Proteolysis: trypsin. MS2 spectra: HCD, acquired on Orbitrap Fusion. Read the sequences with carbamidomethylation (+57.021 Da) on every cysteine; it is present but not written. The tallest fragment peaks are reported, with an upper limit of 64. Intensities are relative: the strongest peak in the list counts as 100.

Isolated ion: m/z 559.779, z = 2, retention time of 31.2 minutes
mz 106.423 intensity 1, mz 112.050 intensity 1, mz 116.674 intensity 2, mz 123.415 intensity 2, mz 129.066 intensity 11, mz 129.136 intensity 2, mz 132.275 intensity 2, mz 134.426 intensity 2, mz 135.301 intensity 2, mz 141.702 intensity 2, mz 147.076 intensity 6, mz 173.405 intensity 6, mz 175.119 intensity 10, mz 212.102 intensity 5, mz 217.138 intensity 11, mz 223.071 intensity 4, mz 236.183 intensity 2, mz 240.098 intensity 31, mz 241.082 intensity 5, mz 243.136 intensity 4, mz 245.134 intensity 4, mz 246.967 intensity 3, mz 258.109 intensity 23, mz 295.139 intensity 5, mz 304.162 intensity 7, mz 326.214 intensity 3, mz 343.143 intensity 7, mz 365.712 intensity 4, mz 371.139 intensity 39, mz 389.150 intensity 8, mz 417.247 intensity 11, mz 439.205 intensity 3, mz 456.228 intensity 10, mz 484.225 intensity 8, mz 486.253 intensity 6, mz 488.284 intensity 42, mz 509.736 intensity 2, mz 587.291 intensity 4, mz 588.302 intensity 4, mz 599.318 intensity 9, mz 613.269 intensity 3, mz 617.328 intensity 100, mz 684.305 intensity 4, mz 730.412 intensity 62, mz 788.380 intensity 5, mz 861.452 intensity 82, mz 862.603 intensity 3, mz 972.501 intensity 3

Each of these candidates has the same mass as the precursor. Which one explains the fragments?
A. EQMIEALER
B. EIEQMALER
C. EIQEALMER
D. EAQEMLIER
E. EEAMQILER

Candidate A: EQMIEALER. The number of matched b and y ions is 10 for A, 5 for B, 3 for C, 3 for D and 3 for E.

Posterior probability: 99%
Fragment assignments:
  175.119 y1
  304.162 y2
  417.247 y3
  488.284 y4
  617.328 y5
  730.412 y6
  365.712 y6++
  861.452 y7
  258.109 b2
  389.150 b3
  599.318 y5-H2O
  486.253 y8-H2O++
  240.098 b2-H2O
  241.082 b2-NH3
  371.139 b3-H2O
  484.225 b4-H2O
  613.269 b5-H2O
  684.305 b6-H2O
  217.138 MI-CO internal
  243.136 IE internal
  245.134 MI internal